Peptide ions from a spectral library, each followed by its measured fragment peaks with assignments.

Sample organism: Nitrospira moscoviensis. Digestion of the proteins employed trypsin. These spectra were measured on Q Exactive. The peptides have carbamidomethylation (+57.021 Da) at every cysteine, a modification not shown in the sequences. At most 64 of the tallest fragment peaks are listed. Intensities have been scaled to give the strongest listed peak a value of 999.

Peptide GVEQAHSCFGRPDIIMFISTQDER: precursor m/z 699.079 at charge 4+
(201.122 97) (internal IS); (211.142 132); (221.082 114); (225.042 198); (233.163 165) (internal FI-CO); (239.093 481); (242.149 73); (244.164 108);
(251.120 75); (258.107 157) (internal EQ); (261.158 79) (internal FI); (282.179 70); (295.102 166); (299.060 155); (301.056 82); (304.160 842) (y2);
(313.112 72); (325.187 80); (369.119 114); (397.206 173); (419.187 138) (y3); (485.231 67) (b5); (539.297 65); (547.245 172) (y4);
(575.302 70); (594.297 76) (a6); (622.288 112) (b6); (634.264 89); (638.832 199); (643.269 82); (648.292 333) (y5); (689.332 63);
(712.811 69); (721.313 538) (b13 2+); (735.323 999) (y6); (753.385 155); (756.341 120); (764.357 71); (767.405 68); (777.857 532) (b14 2+);
(785.447 124); (820.398 137); (822.379 173); (834.394 715) (b15 2+); (848.404 296) (y7); (849.426 111); (866.469 258); (899.918 416) (b16 2+);
(963.533 336); (964.978 99); (973.457 186) (b17 2+); (995.597 152); (996.471 105); (1026.537 67); (1042.997 85) (y17 2+); (1054.534 114);
(1087.016 91); (1087.503 88); (1097.562 113); (1125.565 158); (1126.532 128); (1142.656 81); (1276.657 226); (1881.463 72)
Confidence in the match: 99%

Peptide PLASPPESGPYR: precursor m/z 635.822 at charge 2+
(101.071 113); (102.055 43) (immonium E); (110.071 83); (112.087 54) (immonium R-NH3); (115.087 42); (120.081 35); (129.102 259); (136.075 544) (immonium Y);
(143.117 166); (147.112 38); (155.081 36) (internal GP); (157.096 38) (internal SP-CO); (157.132 36); (159.076 83) (internal AS); (169.132 41); (171.112 88);
(175.118 175) (y1); (183.148 999) (a2); (183.164 57); (185.092 52) (internal SP); (187.144 63); (197.127 40); (198.086 52); (201.122 42);
(209.047 36); (211.143 615) (b2); (216.098 38); (217.079 40) (internal ES); (221.127 190); (228.133 61); (235.142 176); (242.148 49);
(249.122 163); (263.137 37); (264.133 38); (274.185 165); (282.180 260) (b3); (283.178 56); (288.201 178); (312.176 341);
(334.174 39); (341.217 53) (a4); (351.201 104) (b4-H2O); (369.211 108) (b4); (403.191 73) (y7 2+); (451.719 273) (y8 2+); (484.222 51); (579.285 134) (y5);
(599.250 47); (708.323 56) (y6); (712.334 42); (769.390 54); (805.381 192) (y7); (836.193 36); (885.410 43) (y8-NH3); (902.280 39);
(902.433 629) (y8); (957.455 46); (989.461 267) (y9); (991.466 46); (1058.499 56); (1060.499 435) (y10); (1062.488 53); (1173.555 103)
Confidence in the match: 99%

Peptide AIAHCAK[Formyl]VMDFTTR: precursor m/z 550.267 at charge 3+
(120.080 172) (immonium F); (129.102 123); (136.074 72); (147.112 40); (149.044 70); (157.132 165) (a2); (158.091 39) (y1-NH3); (167.054 240);
(169.132 44); (171.112 61); (175.118 266) (y1); (181.108 38); (183.148 48); (185.127 53) (b2); (197.128 44); (199.106 60);
(209.103 107); (212.101 69); (221.083 194); (225.042 343); (235.106 52); (239.094 999); (240.094 110); (247.074 44);
(259.139 64) (y2-NH3); (263.102 43); (276.165 62) (y2); (293.159 42); (294.143 73); (295.101 163); (299.060 319); (305.160 38);
(311.170 81); (313.112 83); (355.069 44); (365.184 38); (365.229 45) (a4); (369.122 204); (377.214 109) (y3); (386.159 47);
(388.161 63) (internal CAK[Formyl]); (390.695 85) (b7 2+); (393.222 109) (b4); (435.270 43); (524.279 464) (y4); (533.283 44); (553.251 83) (b5); (596.266 77);
(622.292 45); (624.288 134) (b6); (639.306 486) (y5); (641.316 282); (667.301 87); (720.401 275); (752.364 38); (770.346 355) (y6);
(780.378 340) (b7); (785.457 41); (786.452 110); (791.440 159); (869.415 101) (y7); (879.446 84) (b8); (890.510 50); (1017.580 41)
Confidence in the match: 90%